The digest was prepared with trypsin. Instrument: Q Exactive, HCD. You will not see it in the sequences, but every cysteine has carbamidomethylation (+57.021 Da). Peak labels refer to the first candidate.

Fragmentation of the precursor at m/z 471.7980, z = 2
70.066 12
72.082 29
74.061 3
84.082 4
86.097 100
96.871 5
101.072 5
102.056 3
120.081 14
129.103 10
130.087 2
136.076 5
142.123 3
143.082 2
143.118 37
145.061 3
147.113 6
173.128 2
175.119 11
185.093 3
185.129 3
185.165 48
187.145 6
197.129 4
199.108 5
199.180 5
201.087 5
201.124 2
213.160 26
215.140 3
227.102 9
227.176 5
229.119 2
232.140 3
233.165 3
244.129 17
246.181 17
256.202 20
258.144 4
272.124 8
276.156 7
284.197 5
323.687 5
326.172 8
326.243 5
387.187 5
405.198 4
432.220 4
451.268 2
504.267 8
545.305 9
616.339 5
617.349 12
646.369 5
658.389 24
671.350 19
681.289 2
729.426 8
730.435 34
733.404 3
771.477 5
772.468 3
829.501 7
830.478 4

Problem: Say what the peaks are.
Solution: 86.097: imm(L/I); 185.165: a2; 730.435: y6; 72.082: imm(V); 213.160: b2; 617.349: y5; 129.103: y1-H2O; 504.267: y4; 829.501: y7; 276.156: y2; 147.113: y1; 199.180: internal LL-CO; 326.243: b3; 227.176: internal LL; 387.187: y3-H2O; 84.082: imm(K-NH3); 405.198: y3; 258.144: y2-H2O; 102.056: imm(E); 229.119: internal VE; 130.087: y1-NH3; 201.124: internal VE-CO

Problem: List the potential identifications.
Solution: IVLLVEEK - 0.99
Likely also present: LTLAQLER, 2+, precursor 472.28. Ions: 175.119: y1; 215.140: b2; 545.305: y4; 616.339: y5; 729.426: y6; 830.478: y7